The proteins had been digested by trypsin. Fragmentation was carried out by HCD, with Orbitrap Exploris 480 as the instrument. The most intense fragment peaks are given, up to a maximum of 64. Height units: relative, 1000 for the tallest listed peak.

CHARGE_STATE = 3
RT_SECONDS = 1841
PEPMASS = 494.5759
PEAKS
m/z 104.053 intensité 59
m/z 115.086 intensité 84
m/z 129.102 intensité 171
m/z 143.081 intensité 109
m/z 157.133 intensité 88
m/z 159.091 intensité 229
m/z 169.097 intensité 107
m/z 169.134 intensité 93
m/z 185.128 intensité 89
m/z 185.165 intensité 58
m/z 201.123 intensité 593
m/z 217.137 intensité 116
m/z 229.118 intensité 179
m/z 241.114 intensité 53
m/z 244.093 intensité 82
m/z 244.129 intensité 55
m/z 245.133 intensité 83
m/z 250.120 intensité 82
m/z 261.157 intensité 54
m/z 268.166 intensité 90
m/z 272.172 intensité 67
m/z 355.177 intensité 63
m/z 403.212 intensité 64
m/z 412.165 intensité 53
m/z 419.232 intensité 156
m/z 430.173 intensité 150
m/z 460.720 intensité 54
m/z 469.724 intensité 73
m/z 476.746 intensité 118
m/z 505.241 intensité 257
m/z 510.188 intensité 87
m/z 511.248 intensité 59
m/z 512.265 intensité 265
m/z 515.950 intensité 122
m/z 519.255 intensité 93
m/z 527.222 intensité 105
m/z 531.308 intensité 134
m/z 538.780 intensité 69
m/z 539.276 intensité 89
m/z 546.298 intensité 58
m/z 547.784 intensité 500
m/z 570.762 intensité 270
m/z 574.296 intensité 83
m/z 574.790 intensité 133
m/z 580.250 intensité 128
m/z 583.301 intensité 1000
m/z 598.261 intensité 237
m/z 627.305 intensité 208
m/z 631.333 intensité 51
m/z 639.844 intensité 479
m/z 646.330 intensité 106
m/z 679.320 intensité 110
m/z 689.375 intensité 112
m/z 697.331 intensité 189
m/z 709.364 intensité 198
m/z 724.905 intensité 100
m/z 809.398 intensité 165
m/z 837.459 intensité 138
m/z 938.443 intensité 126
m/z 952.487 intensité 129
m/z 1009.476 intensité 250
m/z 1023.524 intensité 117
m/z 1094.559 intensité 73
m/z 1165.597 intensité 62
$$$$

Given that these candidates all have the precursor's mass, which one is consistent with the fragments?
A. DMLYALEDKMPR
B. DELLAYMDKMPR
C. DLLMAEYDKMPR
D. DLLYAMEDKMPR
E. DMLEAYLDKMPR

DLLMAEYDKMPR, option C. b and y ions with a match: 4 for A, 4 for B, 12 for C, 7 for D and 4 for E.

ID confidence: 99%
Identified fragments: Imm-M (104.053); a2 (201.123); b2 (229.118); y2 (272.172); y3 (403.212); y7-H2O^2 (460.720); y7^2 (469.724); y8^2 (505.241); y4 (531.308); y9^2 (570.762); y10^2 (627.305); y5 (646.330); y6 (809.398); y7 (938.443); y8 (1009.476)
Probably co-isolated: QDWPAVIAAADKYRENK, 4+, precursor 494.51. Ions: b2 (244.093); y2 (261.157); b3 (430.173); b4 (527.222); y4 (546.298); b5 (598.261); b6 (697.331); y5 (709.364); y6 (837.459); b9 (952.487); b10 (1023.524); y9 (1094.559); y10 (1165.597)